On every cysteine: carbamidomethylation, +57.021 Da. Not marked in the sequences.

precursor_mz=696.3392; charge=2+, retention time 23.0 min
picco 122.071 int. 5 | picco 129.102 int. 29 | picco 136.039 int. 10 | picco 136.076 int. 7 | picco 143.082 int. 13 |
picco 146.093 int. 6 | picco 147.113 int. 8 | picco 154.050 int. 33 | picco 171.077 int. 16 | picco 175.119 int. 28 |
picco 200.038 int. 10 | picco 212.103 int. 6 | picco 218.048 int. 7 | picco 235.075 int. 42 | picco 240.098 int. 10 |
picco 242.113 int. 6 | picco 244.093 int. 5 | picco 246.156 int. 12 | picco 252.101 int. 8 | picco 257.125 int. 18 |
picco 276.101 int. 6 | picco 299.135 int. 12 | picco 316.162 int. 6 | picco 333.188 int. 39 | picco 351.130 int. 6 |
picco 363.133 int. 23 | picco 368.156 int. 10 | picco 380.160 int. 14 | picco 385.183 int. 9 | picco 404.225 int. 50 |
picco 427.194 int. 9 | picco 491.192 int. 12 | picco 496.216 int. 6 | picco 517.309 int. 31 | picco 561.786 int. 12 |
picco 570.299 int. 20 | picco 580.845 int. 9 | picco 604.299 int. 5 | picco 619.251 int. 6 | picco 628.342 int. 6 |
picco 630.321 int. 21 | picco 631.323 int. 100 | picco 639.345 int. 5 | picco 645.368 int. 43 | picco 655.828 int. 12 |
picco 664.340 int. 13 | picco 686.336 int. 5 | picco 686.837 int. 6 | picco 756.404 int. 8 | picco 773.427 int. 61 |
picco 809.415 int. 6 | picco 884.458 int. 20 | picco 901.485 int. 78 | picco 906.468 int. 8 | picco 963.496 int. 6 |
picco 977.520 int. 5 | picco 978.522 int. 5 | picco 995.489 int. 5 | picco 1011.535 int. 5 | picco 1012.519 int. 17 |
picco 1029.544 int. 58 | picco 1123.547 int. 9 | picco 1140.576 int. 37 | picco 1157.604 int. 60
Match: SM(ox)QQQQQLASAR (confident)
Mods: oxidation on M2 | Share of listed intensity explained: 64% | Taxon: Homo sapiens | Precursor neutral mass: 1390.664 Da | Order not shown by the fragments: S1-M2
Labelled peaks:
b2-64: 171.077
y1: 175.119
b2: 235.075
y2: 246.156
internal QQ: 257.125
internal M(ox)Q: 276.101
b3-64: 299.135
y3-17: 316.162
y3: 333.188
b3: 363.133
internal QQQ: 385.183
y4: 404.225
b4-64: 427.194
b4: 491.192
y5: 517.309
y10-18^2: 570.299
b5: 619.251
y6-17: 628.342
y6: 645.368
precursor-64^2: 664.340
y7-17: 756.404
y7: 773.427
y8-17: 884.458
y8: 901.485
b9-64: 995.489
y9-18: 1011.535
y9-17: 1012.519
y9: 1029.544
y10-17: 1140.576
y10: 1157.604

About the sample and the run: Origin (species): Homo sapiens. Recorded for this sample: clinical group: histologically normal; time: fetal; material: gut; extract: basic reversed-phase peptide fractionation; method: basic reversed-phase fractionation, LTQ Orbitrap Elite; fraction: 23. For these spectra the fragmentation method was HCD.